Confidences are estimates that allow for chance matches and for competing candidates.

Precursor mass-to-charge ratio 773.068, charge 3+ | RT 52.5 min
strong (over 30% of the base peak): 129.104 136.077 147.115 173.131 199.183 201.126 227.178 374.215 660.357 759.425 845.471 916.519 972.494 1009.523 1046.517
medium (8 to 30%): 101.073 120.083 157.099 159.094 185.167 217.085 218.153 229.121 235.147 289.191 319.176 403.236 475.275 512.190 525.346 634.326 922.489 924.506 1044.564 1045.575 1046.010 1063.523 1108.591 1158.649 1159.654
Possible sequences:
- ILM(ox)YNSVDKEVSYVNAWAAK (almost certain, 99%)
Modified residues: oxidation on M3
Molecular formula: C105H161N25O32S
Calculated monoisotopic mass: 2316.1460 Da
Intensity explained: 66%
Cleavages seen: 11 of 19
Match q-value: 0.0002
Measured neutral mass: 2316.182 Da
Peak labels: 129.10 y1-H2O, 136.08 imm(Y), 147.12 y1, 159.09 imm(W), 199.18 a2, 201.13 y2-NH3, 218.15 y2, 227.18 b2, 229.12 internal EV, 289.19 y3, 374.22 b3, 475.28 y4, 512.19 internal M(ox)YNS, 660.36 y6, 759.43 y7, 922.49 y8, 972.49 y17++, 1009.52 y9, 1046.01 y18++, 1046.52 y18++ 13C, 1063.52 b9-NH3, 1108.59 y10

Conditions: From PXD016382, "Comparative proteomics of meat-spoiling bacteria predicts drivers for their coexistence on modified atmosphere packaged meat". Experimental condition: material: bacterial cells; medium: meat simulation medium; time: exponential growth phase. The peptides result from digestion with trypsin. Instrument: Q Exactive HF-X (fragmentation by HCD).